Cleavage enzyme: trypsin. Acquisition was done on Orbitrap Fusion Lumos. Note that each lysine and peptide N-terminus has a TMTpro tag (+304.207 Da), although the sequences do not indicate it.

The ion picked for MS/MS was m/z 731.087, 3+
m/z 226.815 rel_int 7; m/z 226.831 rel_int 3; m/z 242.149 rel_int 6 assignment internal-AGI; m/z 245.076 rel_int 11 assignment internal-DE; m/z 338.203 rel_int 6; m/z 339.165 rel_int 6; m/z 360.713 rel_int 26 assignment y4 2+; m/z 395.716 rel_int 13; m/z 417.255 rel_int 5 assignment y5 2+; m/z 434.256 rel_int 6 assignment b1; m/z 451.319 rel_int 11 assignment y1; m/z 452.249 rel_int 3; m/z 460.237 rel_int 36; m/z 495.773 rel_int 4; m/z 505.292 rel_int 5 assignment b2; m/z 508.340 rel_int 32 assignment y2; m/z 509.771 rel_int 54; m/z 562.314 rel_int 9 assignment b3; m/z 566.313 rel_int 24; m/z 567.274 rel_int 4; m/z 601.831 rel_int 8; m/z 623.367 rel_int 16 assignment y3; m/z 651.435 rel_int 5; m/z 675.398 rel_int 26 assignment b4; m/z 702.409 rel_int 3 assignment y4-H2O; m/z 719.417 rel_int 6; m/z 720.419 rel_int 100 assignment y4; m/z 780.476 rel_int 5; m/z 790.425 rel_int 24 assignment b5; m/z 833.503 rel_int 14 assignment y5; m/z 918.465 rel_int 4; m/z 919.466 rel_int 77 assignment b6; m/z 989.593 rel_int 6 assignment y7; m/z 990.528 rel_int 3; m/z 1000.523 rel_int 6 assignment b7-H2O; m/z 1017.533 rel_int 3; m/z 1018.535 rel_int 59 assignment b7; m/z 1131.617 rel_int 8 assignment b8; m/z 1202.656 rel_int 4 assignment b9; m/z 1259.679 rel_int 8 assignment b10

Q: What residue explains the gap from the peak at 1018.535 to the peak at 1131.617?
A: Observed difference: 113.082. Matching residue: leucine or isoleucine (L/I). Residue mass: 113.084.

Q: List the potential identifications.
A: EAGIDEVIAGVLPDGK
Estimated confidence: 99%

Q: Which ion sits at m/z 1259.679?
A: The m/z 1259.679 peak is b10, meaning the first 10 residues (EAGIDEVIAG), charge 1+.